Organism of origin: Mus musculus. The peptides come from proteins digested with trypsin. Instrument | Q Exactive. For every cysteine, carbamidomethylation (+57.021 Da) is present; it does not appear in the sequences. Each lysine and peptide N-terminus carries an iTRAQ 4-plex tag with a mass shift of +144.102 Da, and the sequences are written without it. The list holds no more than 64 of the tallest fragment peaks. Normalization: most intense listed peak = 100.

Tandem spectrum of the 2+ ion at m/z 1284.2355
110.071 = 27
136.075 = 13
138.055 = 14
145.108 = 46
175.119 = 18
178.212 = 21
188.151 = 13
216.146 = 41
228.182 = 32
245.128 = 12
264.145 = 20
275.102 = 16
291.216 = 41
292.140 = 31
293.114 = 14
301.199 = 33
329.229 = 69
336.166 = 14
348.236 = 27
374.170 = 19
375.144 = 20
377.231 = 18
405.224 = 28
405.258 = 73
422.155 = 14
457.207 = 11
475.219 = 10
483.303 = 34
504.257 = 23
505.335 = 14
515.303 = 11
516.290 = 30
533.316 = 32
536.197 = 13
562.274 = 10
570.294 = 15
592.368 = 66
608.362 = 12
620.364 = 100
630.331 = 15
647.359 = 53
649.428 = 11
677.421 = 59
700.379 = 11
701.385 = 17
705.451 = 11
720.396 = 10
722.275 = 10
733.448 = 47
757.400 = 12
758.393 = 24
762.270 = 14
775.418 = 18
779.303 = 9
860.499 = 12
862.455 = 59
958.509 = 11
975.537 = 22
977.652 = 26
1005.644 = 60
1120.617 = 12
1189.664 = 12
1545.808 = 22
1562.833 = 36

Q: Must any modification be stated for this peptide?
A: No, none.

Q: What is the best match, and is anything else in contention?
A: ALPGHLKPFETLLSQNQGGK - 0.99

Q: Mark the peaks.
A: 291.22 is y(1), 348.24 is y(2), 405.26 is y(3), 533.32 is y(4), 647.36 is y(5), 775.42 is y(6), 862.46 is y(7), 975.54 is y(8), 1189.66 is y(10), 1562.83 is y(13), 216.15 is b(1), 329.23 is b(2), 483.30 is b(4), 620.36 is b(5), 733.45 is b(6), 1005.64 is b(7), 515.30 is y(4)-H2O, 516.29 is y(4)-NH3, 630.33 is y(5)-NH3, 758.39 is y(6)-NH3, 958.51 is y(8)-NH3, 1545.81 is y(13)-NH3, 188.15 is a(1), 592.37 is a(5), 705.45 is a(6), 977.65 is a(7), 245.13 is int. PF, 292.14 is int. PGH, 374.17 is int. PFE, 405.22 is int. LPGH, 475.22 is int. PFET, 677.42 is int. PGHLK, 701.39 is int. PFETLL, 110.07 is Imm-H, 145.11 is cleaved tag